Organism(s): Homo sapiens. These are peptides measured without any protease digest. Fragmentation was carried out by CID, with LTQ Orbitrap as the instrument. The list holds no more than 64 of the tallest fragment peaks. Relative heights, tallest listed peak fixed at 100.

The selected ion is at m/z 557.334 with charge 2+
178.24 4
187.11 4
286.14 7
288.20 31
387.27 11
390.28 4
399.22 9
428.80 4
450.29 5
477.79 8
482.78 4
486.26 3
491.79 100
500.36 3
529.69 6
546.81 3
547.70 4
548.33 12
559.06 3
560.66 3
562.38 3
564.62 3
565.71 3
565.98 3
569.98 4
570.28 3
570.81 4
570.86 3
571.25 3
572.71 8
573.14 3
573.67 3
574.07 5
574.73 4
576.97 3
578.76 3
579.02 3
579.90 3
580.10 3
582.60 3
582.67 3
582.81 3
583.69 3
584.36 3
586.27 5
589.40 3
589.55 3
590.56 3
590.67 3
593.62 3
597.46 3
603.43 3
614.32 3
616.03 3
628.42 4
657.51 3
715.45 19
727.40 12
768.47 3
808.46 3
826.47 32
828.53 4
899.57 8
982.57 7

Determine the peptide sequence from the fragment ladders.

The precursor, m/z 557.334 with charge state 2+, has neutral mass 1112.653 Da.

y series, read from the C-terminus, beginning at water plus a proton (19.018):
y2 288.20: +269.18 = possibly L/I + R
y3 387.27: +99.07 = V
y4 500.36: +113.09 = L/I
y5 628.42: +128.06 = Q
y6 715.45: +87.03 = S
y7 828.53: +113.08 = L/I
y8 899.57: +71.04 = A
Delta (MH+ - last y): 214.09 = possibly D + V

b ladder from the N-terminus, baseline proton = 1.007:
b(n) 286.14: +285.13 = possibly E + R, or V + W
b(n) 399.22: +113.08 = L/I
b(n) 486.26: +87.04 = S
b(n) 614.32: +128.06 = Q
b(n) 727.40: +113.08 = L/I
b(n) 826.47: +99.07 = V
b(n) 982.57: +156.10 = R
Gap between the last b ion and the whole peptide (MH+, less water): 113.08 = L/I

Together the steps give [214.09 Da]ALSQLVRL, with each open stretch written as its mass. Mass does not tell L from I, so L stands for either.

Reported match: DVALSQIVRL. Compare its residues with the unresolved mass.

214.09 = DV (calculated 214.095)
Calculated mass 1112.655 Da; observed 1112.653 Da.

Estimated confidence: confident, 99%
Assignments: 288.20 -> y2, 387.27 -> y3, 500.36 -> y4, 628.42 -> y5, 715.45 -> y6, 828.53 -> y7, 899.57 -> y8, 450.29 -> y8 2+, 286.14 -> b3, 399.22 -> b4, 486.26 -> b5, 614.32 -> b6, 727.40 -> b7, 826.47 -> b8, 982.57 -> b9, 491.79 -> b9 2+, 808.46 -> b8-H2O, 482.78 -> b9-H2O 2+, 187.11 -> a2, 548.33 -> p-H2O 2+